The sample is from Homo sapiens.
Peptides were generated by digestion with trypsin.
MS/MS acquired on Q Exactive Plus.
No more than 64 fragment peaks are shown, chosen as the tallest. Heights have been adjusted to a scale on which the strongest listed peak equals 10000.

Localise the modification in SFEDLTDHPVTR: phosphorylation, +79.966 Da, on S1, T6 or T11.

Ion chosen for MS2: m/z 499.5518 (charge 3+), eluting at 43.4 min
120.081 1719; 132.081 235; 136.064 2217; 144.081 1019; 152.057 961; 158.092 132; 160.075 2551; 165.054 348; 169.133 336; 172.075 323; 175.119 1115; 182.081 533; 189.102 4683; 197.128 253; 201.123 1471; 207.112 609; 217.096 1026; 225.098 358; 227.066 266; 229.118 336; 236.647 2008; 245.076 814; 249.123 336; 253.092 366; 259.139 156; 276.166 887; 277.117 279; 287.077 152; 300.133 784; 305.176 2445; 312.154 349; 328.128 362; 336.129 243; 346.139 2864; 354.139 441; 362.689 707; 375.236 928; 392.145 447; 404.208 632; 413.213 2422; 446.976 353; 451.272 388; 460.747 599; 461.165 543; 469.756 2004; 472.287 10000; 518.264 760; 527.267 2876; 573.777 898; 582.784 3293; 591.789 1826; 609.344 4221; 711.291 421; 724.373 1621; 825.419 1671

The site is S1, and the peptide is written S[+79.9663]FEDLTDHPVTR. y7^2+ at 413.213, y8^2+ at 469.756 and y9^2+ at 527.267: consistent with S1, not with T6. ion(s): y4 at 472.287, y9^2+ at 527.267 and y5 at 609.344 | fits: S1 | does not fit: T11.

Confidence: firm
Fragment assignments:
  120.081 imm F
  158.092 y1-17
  169.133 int(PV-28)
  175.119 y1
  197.128 int(PV)
  201.123 int(VT)
  217.096 b2-98
  225.098 int(DH-28)
  227.066 int(ED-18)
  229.118 int(DL)
  236.647 y4^2+
  245.076 int(ED)
  249.123 int(FE-28)
  253.092 int(DH)
  259.139 y2-17
  276.166 y2
  277.117 int(FE)
  287.077 a2
  305.176 y5^2+
  336.129 int(TDH-18)
  346.139 b3-98
  354.139 int(TDH)
  362.689 y6^2+
  375.236 y3
  392.145 int(FED)
  404.208 y7-18^2+
  413.213 y7^2+
  460.747 y8-18^2+
  461.165 b4-98
  469.756 y8^2+
  472.287 y4
  518.264 y9-18^2+
  527.267 y9^2+
  582.784 y10-18^2+
  591.789 y10^2+
  609.344 y5
  724.373 y6
  825.419 y7